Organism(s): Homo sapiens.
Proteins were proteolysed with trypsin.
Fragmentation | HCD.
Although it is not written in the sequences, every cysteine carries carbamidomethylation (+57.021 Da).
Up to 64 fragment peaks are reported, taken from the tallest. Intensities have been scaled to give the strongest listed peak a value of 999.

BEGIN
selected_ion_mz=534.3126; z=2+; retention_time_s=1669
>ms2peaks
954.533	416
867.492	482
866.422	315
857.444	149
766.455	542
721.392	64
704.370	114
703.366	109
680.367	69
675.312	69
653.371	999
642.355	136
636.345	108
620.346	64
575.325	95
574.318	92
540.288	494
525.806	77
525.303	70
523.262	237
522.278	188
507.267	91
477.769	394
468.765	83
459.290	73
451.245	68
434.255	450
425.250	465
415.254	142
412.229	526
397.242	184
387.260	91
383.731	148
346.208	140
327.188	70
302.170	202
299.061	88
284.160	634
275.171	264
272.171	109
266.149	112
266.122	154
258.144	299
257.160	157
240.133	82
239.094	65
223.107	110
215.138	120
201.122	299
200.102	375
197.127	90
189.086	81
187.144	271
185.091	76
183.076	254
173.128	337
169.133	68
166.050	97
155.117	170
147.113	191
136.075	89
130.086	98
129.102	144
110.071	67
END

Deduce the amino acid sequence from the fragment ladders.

The neutral mass of the precursor (m/z 534.3126, 2+) is 1066.611 Da.

y series | from C-terminus | start H2O + H+ (19.018):
y1 147.113: +128.095 = K
y2 275.171: +128.058 = Q
y3 412.229: +137.058 = H
y4 540.288: +128.059 = Q
y5 653.371: +113.083 = L/I
y6 766.455: +113.084 = L/I
y8 954.533: +188.078 = a gap consistent with G + M, or S + T
Subtracting the last y ion from MH+: 113.08 = L/I

b ladder, starting at 1.007 for a proton, read from the N-terminus:
b2 201.122: +200.115 = a gap consistent with L/I + S, or T + V
b3 302.170: +101.048 = T
b4 415.254: +113.084 = L/I

Between the cleavages of b 201.122 and y 954.533, by the precursor mass: 87.03 = S

With a calculated mass of 1066.613 Da, LSTLIQHQK is the matched peptide. Telling L from I takes more than these masses.

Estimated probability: 0.99
Interpreted peaks:
147.113  y1
275.171  y2
412.229  y3
540.288  y4
653.371  y5
327.188  y5²⁺
766.455  y6
383.731  y6²⁺
434.255  y7²⁺
954.533  y8
477.769  y8²⁺
201.122  b2
302.170  b3
415.254  b4
129.102  y1-H2O
130.086  y1-NH3
257.160  y2-H2O
258.144  y2-NH3
522.278  y4-H2O
523.262  y4-NH3
636.345  y5-NH3
425.250  y7-H2O²⁺
468.765  y8-H2O²⁺
284.160  b3-H2O
397.242  b4-H2O
173.128  a2
387.260  a4
525.303  prec-H2O²⁺
187.144  int. TL-CO
189.086  int. ST
197.127  int. TL-H2O
215.138  int. TL
266.122  int. QH
507.267  int. IQHQ
110.071  imm(H)
525.806  prec-H2O²⁺ iso1